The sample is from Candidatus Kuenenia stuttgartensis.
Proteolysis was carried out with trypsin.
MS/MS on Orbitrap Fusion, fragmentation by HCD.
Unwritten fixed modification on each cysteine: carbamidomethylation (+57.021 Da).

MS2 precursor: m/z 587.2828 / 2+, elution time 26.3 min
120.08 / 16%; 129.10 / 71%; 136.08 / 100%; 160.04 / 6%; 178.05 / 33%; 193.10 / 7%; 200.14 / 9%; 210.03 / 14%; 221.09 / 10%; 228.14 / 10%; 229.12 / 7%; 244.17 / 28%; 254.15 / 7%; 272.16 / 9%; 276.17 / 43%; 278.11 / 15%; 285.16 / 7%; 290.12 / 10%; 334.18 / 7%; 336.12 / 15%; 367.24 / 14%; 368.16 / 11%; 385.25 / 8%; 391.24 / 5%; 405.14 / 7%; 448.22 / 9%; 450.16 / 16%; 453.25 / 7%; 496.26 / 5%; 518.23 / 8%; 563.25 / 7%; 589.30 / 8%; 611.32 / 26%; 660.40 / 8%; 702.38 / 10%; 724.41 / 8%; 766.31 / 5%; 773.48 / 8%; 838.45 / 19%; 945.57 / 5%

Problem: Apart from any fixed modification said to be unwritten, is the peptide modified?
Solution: No, nothing to report.

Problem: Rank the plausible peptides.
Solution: DGYNIGYFKP
Est. probability: 99%

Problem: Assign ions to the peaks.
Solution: 120.08 [imm(F)], 136.08 [imm(Y)], 244.17 [y2], 285.16 [int NIG], 334.18 [int IGY], 336.12 [b3], 368.16 [int GYF], 391.24 [y3], 448.22 [int GYNI], 450.16 [b4], 496.26 [int GYFK], 563.25 [b5], 611.32 [y5], 724.41 [y6], 766.31 [b7-NH3], 838.45 [y7]